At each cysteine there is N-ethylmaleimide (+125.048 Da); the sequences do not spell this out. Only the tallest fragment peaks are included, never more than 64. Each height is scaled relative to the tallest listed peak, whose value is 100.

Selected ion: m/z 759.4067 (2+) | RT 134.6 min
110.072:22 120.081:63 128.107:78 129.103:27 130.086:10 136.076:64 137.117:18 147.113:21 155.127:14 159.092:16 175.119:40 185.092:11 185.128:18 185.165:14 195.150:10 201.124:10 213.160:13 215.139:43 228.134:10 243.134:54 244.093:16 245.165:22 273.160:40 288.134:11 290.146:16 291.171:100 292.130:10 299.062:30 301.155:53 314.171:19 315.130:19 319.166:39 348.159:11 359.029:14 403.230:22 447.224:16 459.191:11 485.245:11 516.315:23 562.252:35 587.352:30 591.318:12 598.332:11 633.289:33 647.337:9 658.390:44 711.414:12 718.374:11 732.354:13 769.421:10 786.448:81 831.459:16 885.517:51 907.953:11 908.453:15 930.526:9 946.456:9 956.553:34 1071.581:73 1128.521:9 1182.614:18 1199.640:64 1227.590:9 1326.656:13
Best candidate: [Acetyl]-LYQDAVQAALLDR 80%
Ions assigned: 175.12 [y1] | 290.15 [y2] | 403.23 [y3] | 516.32 [y4] | 587.35 [y5] | 658.39 [y6] | 786.45 [y7] | 885.52 [y8] | 956.55 [y9] | 1071.58 [y10] | 1199.64 [y11] | 319.17 [b2] | 447.22 [b3] | 562.25 [b4] | 633.29 [b5] | 732.35 [b6] | 769.42 [y7-NH3] | 1182.61 [y11-NH3] | 591.32 [y11-H2O++] | 301.16 [b2-H2O] | 1326.66 [b12-NH3] | 128.11 [a1] | 291.17 [a2] | 185.13 [int(AL)] | 228.13 [int(VQ)] | 244.09 [int(QD)] | 292.13 [int(YQ)] | 315.13 [int(QDA)] | 136.08 [Imm-Y]

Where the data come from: Sample: Drosophila melanogaster. Sample details: strain: S2R+; material: cells; silac mix: Hakai knockdown (heavy) vs lacZ control knockdown (light), forward. Proteins were proteolysed with trypsin. Fragmentation: HCD; instrument: Q Exactive Plus.